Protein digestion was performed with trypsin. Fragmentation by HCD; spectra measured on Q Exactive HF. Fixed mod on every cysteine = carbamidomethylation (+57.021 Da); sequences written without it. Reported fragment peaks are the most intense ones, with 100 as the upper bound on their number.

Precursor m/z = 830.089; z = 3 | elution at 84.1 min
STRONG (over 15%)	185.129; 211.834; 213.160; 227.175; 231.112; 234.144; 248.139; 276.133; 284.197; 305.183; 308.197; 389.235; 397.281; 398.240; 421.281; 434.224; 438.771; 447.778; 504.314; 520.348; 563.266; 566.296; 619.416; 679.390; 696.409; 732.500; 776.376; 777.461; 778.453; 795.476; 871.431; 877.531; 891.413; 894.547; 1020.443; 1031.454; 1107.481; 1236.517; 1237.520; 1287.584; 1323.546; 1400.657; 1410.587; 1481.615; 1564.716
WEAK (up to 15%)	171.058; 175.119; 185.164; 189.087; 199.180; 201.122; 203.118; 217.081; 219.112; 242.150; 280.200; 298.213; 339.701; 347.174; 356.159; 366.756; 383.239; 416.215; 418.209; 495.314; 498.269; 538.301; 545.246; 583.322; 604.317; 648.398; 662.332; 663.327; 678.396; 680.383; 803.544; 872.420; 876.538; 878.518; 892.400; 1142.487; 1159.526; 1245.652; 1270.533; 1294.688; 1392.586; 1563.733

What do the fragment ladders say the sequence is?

The neutral mass is 2487.245 Da for the 3+ precursor at m/z 830.089.

Starting from water plus a proton (19.018), the y series reads from the C-terminus:
y2 234.144: +215.126 = possibly K + S (order not shown)
y3 305.183: +71.039 = A
y4 434.224: +129.041 = E
y5 563.266: +129.042 = E
y6 662.332: +99.066 = V
y7 776.376: +114.044 = N
y8 891.413: +115.037 = D
y9 1020.443: +129.030 = E
y10 1107.481: +87.038 = S
y11 1236.517: +129.036 = E
y12 1323.546: +87.029 = S
y13 1410.587: +87.041 = S
y14 1481.615: +71.028 = A
Final y -> MH+: 1006.64 = an unread stretch

b ions in order from the N-terminus, measured from a proton (1.007):
b2 276.133: +275.126 = possibly F + Q, or K + M(+15.99) (order not shown)
b(n) 583.322: +307.189 = an unread stretch
b(n) 696.409: +113.087 = L/I
b(n) 795.476: +99.067 = V
b(n) 894.547: +99.071 = V

b 894.547 plus y 1481.615 differs from the neutral mass plus two protons by 113.10 = L/I

Sequence with mass gaps: {275.126}{307.189}LVVLASSESEDNVEEA{215.126}. Read L as L or I.

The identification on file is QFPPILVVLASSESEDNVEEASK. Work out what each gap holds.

- QF: calculated 275.127, observed 275.126
- PPI: calculated 307.190, observed 307.189
- SK: calculated 215.127, observed 215.126
Its calculated mass is 2487.238 Da, and the precursor gives 2487.245.

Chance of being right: 0.99
Marked peaks:
m/z 234.144: y2
m/z 305.183: y3
m/z 434.224: y4
m/z 563.266: y5
m/z 662.332: y6
m/z 776.376: y7
m/z 891.413: y8
m/z 1020.443: y9
m/z 1107.481: y10
m/z 1236.517: y11
m/z 1323.546: y12
m/z 1410.587: y13
m/z 1481.615: y14
m/z 276.133: b2
m/z 583.322: b5
m/z 696.409: b6
m/z 795.476: b7
m/z 894.547: b8
m/z 416.215: y4-H2O
m/z 545.246: y5-H2O
m/z 1392.586: y13-H2O
m/z 356.159: b3-NH3
m/z 566.296: b5-NH3
m/z 678.396: b6-H2O
m/z 679.390: b6-NH3
m/z 777.461: b7-H2O
m/z 778.453: b7-NH3
m/z 876.538: b8-H2O
m/z 877.531: b8-NH3
m/z 248.139: a2
m/z 185.129: int LA
m/z 185.164: int LV-CO
m/z 189.087: int SE-CO
m/z 199.180: int IL-CO
m/z 213.160: int LV
m/z 217.081: int SE
m/z 227.175: int IL
m/z 284.197: int VLA
m/z 308.197: int PPI
m/z 421.281: int PPIL
m/z 520.348: int PPILV
m/z 619.416: int PPILVV
m/z 1237.520: y11 isotope